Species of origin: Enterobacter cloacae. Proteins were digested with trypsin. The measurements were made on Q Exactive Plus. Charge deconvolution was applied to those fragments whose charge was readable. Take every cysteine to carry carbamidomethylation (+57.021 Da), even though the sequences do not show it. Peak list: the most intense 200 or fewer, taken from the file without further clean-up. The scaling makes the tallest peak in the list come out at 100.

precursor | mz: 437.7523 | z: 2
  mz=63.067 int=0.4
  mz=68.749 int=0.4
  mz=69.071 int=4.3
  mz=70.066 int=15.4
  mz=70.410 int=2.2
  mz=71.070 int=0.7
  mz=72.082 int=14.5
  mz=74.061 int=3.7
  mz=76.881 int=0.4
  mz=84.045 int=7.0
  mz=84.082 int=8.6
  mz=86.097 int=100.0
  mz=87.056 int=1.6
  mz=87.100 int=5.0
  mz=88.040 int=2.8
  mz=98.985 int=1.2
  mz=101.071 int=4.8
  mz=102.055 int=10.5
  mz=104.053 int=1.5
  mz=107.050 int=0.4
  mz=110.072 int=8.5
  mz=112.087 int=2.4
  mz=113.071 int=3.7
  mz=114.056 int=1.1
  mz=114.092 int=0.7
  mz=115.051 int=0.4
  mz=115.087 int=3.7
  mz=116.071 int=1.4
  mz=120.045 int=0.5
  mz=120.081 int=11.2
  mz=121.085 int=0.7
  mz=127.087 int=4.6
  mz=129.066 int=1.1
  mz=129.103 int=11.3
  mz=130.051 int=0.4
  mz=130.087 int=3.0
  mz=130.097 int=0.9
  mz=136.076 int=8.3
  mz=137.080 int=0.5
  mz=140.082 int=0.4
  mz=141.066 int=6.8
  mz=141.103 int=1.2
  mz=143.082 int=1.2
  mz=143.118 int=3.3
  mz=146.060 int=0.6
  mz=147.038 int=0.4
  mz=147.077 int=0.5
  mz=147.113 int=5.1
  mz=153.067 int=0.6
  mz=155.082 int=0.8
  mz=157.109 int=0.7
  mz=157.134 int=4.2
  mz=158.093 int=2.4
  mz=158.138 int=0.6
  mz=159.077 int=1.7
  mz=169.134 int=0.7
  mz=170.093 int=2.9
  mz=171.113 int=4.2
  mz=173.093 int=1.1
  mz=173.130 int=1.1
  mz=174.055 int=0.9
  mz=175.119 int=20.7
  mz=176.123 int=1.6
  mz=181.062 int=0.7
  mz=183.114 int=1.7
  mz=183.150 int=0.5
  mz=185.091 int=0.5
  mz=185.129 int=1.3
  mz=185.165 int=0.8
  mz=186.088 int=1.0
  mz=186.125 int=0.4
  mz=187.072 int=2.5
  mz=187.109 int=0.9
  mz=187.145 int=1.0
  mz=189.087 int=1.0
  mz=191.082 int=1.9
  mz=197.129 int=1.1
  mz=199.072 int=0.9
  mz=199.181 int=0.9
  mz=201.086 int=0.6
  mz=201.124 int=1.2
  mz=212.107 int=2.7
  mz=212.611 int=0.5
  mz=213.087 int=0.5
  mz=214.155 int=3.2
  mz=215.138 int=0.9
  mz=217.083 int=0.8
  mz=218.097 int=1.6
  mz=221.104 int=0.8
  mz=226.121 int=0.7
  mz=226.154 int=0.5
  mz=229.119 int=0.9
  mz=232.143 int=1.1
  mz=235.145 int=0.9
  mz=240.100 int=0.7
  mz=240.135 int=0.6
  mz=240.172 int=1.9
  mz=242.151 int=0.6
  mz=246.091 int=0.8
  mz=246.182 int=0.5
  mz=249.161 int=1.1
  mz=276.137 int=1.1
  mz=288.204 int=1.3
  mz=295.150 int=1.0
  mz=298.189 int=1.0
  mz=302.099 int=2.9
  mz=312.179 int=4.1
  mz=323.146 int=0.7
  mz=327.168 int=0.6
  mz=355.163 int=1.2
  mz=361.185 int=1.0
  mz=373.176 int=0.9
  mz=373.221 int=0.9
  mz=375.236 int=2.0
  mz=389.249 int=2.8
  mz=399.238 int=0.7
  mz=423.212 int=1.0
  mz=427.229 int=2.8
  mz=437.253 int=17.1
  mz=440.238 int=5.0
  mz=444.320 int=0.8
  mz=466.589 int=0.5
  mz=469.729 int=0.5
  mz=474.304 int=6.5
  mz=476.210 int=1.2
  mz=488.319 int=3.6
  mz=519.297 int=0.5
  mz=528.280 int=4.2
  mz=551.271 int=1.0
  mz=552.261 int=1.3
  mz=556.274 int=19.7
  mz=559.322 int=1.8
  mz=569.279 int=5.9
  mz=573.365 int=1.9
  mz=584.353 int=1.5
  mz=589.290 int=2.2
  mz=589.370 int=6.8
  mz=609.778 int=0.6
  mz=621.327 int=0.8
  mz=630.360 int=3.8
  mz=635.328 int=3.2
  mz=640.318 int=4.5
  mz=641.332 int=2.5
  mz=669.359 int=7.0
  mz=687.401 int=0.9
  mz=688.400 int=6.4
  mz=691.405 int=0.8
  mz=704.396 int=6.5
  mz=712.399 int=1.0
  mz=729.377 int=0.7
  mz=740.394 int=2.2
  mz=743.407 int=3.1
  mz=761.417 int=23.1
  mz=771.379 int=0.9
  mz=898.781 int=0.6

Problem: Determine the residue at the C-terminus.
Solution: The residue is arginine (R).

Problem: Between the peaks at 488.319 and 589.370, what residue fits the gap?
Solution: The spacing of 101.051 matches threonine (T), whose residue mass is 101.048.

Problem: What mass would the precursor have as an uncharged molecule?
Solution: Taking the proton mass 1.00728 off the m/z and then multiplying by 2 gives 873.490 Da.

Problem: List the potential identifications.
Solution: LGDTVTIR
Est. probability: 90%
Competing matches: IGDTVTIR (5%)
Leucine and isoleucine cannot be told apart here.

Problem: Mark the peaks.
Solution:
- imm. L/I, 86.10
- y7, 761.42
- y1, 175.12
- imm. V, 72.08
- y5, 589.37
- y6, 704.40
- imm. L/I isotope, 87.10
- b2, 171.11
- imm. T, 74.06
- y4, 488.32
- a2, 143.12
- y7-H2O, 743.41
- y3, 389.25
- imm. D, 88.04
- imm. R-NH3, 112.09
- y1-NH3, 158.09
- internal-TV-H2O, 183.11
- y1 isotope, 176.12
- y2, 288.20
- internal-TV, 201.12
- internal-TI-H2O, 197.13
- internal-TV-CO, 173.13
- internal-DT-CO, 189.09
- internal-TI-CO, 187.15
- internal-GDTV, 373.18
- internal-TI, 215.14
- internal-DT-H2O, 199.07
- internal-DT, 217.08
- y1-H2O, 157.11

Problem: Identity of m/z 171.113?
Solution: m/z 171.113 is assigned as b2, that is, the first 2 residues (LG), charge 1+.

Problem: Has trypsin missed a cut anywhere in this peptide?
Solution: None were missed.

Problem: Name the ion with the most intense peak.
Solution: You are looking at imm. L/I at m/z 86.097, which corresponds to the immonium ion of leucine or isoleucine.

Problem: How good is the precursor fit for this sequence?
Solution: The computed m/z is 437.7533; the error is therefore -2.2 ppm.